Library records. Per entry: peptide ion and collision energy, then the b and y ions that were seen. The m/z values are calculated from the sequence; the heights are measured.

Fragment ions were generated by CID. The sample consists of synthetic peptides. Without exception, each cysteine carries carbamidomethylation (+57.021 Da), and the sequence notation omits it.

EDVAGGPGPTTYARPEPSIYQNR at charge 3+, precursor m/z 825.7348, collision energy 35
> 245.077 20 = b2
> 289.162 3 = y2
> 344.145 39 = b3
> 415.182 26 = b4
> 417.220 5 = y3
> 439.230 26 = y7++
> 472.204 21 = b5
> 529.225 69 = b6
> 552.278 13 = y9++
> 580.284 23 = y4
> 626.278 33 = b7
> 630.328 96 = y10++
> 665.847 64 = y11++
> 683.299 31 = b8
> 686.828 25 = b14++
> 693.368 20 = y5
> 735.355 16 = b15++
> 747.378 57 = y12++
> 780.352 26 = b9
> 780.400 26 = y6
> 797.902 199 = y13++
> 799.876 21 = b16++
> 877.453 55 = y7
> 881.400 3 = b10
> 896.952 196 = y15++
> 925.463 64 = y16++
> 948.460 9 = b19++
> 973.990 999 = y17++
> 982.448 4 = b11
> 1002.500 414 = y18++
> 1006.495 6 = y8
> 1029.992 5 = b20++
> 1031.011 900 = y19++
> 1066.530 459 = y20++
> 1094.021 8 = b21++
> 1103.548 66 = y9
> 1145.511 11 = b12
> 1216.548 11 = b13
> 1259.649 2 = y10
> 1330.686 2 = y11
> 1372.649 2 = b14
> 1469.702 1 = b15
> 1598.745 1 = b16

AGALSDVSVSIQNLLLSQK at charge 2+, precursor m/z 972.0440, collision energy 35
> 275.171 1 = y2
> 313.187 11 = b4
> 362.203 68 = y3
> 400.219 11 = b5
> 475.287 74 = y4
> 515.246 40 = b6
> 572.340 3 = y10++
> 588.372 71 = y5
> 614.314 76 = b7
> 665.390 41 = y12++
> 701.346 141 = b8
> 701.456 141 = y6
> 714.925 9 = y13++
> 772.438 21 = y14++
> 800.415 225 = b9
> 815.499 118 = y7
> 815.954 118 = y15++
> 872.496 25 = y16++
> 887.447 40 = b10
> 908.015 14 = y17++
> 936.525 12 = y18++
> 943.557 216 = y8
> 1000.531 25 = b11
> 1056.641 131 = y9
> 1128.589 37 = b12
> 1143.673 999 = y10
> 1242.632 405 = b13
> 1242.742 405 = y11
> 1329.774 567 = y12
> 1355.717 48 = b14
> 1428.842 171 = y13
> 1468.801 68 = b15
> 1543.869 86 = y14
> 1581.885 112 = b16
> 1630.901 74 = y15
> 1668.917 20 = b17
> 1743.985 1 = y16
> 1796.975 12 = b18
> 1815.022 1 = y17

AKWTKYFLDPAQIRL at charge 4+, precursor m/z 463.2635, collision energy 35
> 132.102 2 = y1
> 200.139 34 = b2
> 201.147 93 = y3++
> 244.137 2 = b4++
> 260.146 4 = b6+++
> 265.176 68 = y4++
> 288.203 43 = y2
> 308.184 1 = b5++
> 349.221 99 = y6++
> 385.206 53 = b9+++
> 386.219 16 = b3
> 389.716 15 = b6++
> 401.287 462 = y3
> 406.735 35 = y7++
> 417.557 600 = b10+++
> 441.236 524 = b11+++
> 455.263 38 = y11+++
> 463.250 1 = b7++
> 463.277 1 = y8++
> 487.266 21 = b4
> 488.945 2 = y12+++
> 519.792 20 = b8++
> 521.617 12 = b13+++
> 529.346 918 = y4
> 536.811 48 = y9++
> 550.972 30 = y13+++
> 573.651 159 = b14+++
> 577.306 834 = b9++
> 593.670 8 = y14+++
> 600.383 22 = y5
> 618.343 28 = y10++
> 625.832 999 = b10++
> 661.351 505 = b11++
> 682.390 11 = y11++
> 697.436 18 = y6
> 725.380 92 = b12++
> 778.425 1 = b6
> 781.922 1 = b13++
> 812.462 5 = y7
> 1038.577 2 = b8
> 1153.604 3 = b9